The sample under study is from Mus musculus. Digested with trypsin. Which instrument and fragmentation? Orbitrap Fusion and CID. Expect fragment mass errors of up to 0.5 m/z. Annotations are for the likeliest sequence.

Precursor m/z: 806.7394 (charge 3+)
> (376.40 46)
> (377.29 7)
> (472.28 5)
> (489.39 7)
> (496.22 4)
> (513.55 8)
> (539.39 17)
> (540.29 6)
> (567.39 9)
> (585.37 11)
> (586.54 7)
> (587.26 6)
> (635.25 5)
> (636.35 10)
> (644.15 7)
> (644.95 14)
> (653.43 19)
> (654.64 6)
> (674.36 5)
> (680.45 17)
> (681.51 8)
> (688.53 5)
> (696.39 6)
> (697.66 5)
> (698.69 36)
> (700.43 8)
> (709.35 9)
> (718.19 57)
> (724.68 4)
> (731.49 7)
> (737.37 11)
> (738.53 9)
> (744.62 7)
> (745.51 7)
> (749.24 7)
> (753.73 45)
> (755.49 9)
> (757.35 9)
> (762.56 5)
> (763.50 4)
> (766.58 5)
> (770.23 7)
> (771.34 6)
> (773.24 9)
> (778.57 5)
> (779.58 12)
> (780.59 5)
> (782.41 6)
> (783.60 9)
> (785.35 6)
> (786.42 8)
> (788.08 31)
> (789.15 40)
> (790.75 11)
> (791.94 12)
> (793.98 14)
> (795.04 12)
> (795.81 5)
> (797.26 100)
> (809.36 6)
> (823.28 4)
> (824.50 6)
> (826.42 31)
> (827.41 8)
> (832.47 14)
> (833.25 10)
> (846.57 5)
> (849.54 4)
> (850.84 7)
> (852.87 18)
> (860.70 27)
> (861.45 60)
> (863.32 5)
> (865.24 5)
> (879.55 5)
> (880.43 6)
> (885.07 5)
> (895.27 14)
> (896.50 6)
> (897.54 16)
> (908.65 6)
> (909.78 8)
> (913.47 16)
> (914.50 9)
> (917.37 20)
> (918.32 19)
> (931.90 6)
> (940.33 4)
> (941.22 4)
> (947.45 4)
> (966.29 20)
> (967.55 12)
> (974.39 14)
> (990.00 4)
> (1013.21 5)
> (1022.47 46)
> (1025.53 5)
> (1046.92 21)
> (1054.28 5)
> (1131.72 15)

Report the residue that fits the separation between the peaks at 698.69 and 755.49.
Spacing 56.80 -> glycine (G), residue mass 57.02.

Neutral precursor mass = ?
2417.196 Da, found by subtracting 1.00728 from the m/z and multiplying the difference by 3.

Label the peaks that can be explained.
y1 +K(+229.16) 376.40 | y2 +Y 539.39 | y3 +N 653.43 | y4 +E 782.41 | y5 +D 897.54 | y6 +Q 1025.53 | y9++ +FDF 718.19 | y10++ +A 753.73 | y11++ +S 797.26 | y12++ +A 832.47 | y14++ +LG 917.37 | y15++ +I 974.39 | b5 472.28 | b6 +I 585.37 | b7 +L 698.69 | b8 +G 755.49 | b9 +A 826.42 | b10 +S 913.47 | b12 +AF 1131.72 | b19++ 1022.47 | y3-NH3 636.35 | y5-H2O 879.55 | b6-H2O 567.39 | b7-H2O 680.45 | y1 isotope 377.29 | y2 isotope 540.29 | b7-H2O isotope 681.51 | b9 isotope 827.41 | b10 isotope 914.50

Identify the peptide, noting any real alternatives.
#1 ATVAEILGASAFDFQDENYK(+229.16), probability 99%

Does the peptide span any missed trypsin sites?
Zero.

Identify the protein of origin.
DNA segment, Chr 17, human D6S56E 5 (D17H6S56E-5, A0ABJ3HKP8), residues 469 to 488.

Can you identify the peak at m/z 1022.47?
m/z 1022.47, ion b19++, the first 19 residues (ATVAEILGASAFDFQDENY), charge 2+.